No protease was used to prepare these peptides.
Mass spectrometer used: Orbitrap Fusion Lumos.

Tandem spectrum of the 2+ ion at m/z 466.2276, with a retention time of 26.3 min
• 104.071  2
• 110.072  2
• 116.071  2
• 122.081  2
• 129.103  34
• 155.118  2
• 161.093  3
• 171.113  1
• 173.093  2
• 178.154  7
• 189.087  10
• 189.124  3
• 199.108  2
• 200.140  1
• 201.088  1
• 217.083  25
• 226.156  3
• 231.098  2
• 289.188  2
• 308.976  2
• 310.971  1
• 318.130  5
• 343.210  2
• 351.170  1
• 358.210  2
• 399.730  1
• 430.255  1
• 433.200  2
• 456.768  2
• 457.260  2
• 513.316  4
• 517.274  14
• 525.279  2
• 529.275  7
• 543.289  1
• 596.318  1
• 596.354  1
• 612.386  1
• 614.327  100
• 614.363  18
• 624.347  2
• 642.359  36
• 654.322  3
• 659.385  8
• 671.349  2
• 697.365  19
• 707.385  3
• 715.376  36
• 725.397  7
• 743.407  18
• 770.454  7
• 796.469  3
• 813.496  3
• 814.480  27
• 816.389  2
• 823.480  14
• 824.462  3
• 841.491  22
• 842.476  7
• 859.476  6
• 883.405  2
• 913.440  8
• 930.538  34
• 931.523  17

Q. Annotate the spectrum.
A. {"y3 +PRA": 343.210, "y5 +SS": 517.274, "y6 +P": 614.327, "y7 +T": 715.376, "b2 +SE": 217.083, "b3 +T": 318.130, "y6-H2O": 596.318, "y7-H2O": 697.365, "a2": 189.087, "PSSPR internal": 525.279}

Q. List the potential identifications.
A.
  SETPSSPRA, probable

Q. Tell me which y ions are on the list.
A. y3, y5, y6 and y7.